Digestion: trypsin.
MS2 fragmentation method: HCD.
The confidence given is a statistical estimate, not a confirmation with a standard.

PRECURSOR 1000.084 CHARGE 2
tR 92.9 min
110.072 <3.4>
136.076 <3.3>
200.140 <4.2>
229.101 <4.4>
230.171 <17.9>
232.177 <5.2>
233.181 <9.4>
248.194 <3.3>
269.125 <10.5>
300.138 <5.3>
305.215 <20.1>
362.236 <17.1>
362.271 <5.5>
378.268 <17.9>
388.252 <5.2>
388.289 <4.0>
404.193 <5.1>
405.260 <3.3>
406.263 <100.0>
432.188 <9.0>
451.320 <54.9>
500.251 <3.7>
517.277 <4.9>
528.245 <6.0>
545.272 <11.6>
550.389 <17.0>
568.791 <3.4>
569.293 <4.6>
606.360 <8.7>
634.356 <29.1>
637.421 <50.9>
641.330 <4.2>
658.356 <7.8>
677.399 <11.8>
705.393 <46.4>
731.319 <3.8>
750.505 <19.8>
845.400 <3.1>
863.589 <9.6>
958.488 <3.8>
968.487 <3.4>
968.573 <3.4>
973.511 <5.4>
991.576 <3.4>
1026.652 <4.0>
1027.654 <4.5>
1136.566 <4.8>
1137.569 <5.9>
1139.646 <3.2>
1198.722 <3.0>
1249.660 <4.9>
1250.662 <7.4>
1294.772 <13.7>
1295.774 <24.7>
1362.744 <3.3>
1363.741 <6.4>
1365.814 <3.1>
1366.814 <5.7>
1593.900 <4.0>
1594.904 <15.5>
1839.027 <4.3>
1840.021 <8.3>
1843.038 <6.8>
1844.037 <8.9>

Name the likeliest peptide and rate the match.
[TMTpro]-TPMAPGNYLISVK[TMTpro] - 0.99

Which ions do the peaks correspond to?
136.08	imm Y
229.10	internal PM
269.13	internal PGN
300.14	internal PMA
305.22	cleaved tag
378.27	a1
406.26	b1
432.19	internal PGNY
451.32	y1
545.27	internal PGNYL
550.39	y2
606.36	a3
634.36	b3
637.42	y3
658.36	internal PGNYLI
677.40	a4
705.39	b4
750.51	y4
863.59	y5
973.51	b7
991.58	precursor-NH3++
1026.65	y6
1027.65	y6 iso1
1136.57	b8
1137.57	b8 iso1
1249.66	b9
1250.66	b9 iso1
1294.77	y9
1362.74	b10
1365.81	y10
1593.90	y12

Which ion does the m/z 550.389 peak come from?
That peak, m/z 550.389, is y2: the last 2 residues (VK), charge 1+.